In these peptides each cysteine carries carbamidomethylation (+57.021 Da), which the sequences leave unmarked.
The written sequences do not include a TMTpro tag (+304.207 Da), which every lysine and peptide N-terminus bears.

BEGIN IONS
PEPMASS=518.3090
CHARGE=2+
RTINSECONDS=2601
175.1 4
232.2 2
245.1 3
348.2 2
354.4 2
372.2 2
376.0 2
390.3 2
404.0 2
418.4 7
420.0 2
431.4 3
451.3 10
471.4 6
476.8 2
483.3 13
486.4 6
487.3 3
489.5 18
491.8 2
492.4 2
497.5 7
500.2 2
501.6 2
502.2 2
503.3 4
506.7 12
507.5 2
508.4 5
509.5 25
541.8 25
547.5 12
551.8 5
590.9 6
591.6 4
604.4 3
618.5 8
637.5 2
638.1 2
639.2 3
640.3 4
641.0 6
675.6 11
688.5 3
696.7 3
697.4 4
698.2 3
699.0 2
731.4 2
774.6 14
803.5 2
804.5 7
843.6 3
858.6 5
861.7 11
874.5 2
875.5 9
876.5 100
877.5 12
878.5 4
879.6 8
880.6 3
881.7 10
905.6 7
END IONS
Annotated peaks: y2 +GR (232.2); y5 +AVS (489.5); b2 +LE (547.5); b6 (861.7); y5-H2O (471.4); b6-H2O (843.6); prec-H2O++ (509.5)
Matches:
  LEAVSGR	85%
Formula: C38[13C]7H79N11[15N]2O14
Error: -1.0 ppm
Matched intensity: 17%
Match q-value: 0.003
Protein: Matrilin-1 (Matn1, P51942)
Location: 485-491
Observed mass: 1034.603 Da
Order not fixed by the main ion series: L1-E2, A3-S5

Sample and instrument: Organism: Mus musculus. Proteomics part of a multi-omics study of retinal aging across nine genetically diverse mouse strains (C57BL/6J, 129S1/SvImJ, NZO/HlLtJ, WSB/EiJ, CAST/EiJ, PWK/PhJ, NOD/ShiLtJ, A/J, BALB/cJ) at 4, 12 and 18+ months in both sexes. Retinal samples were randomized into TMTpro 16-plex multiplexes with a pooled carrier channel, so each run mixes strains and ages. Sample conditions: material: retina; mixed conditions: nine mouse strains at 4, 12 and 18 months, both sexes, plus pooled carrier channel. enzyme=trypsin. The mass spectrometer used was Orbitrap Eclipse, with CID as the fragmentation method. Low-resolution MS/MS; allow 0.5 m/z on fragment masses.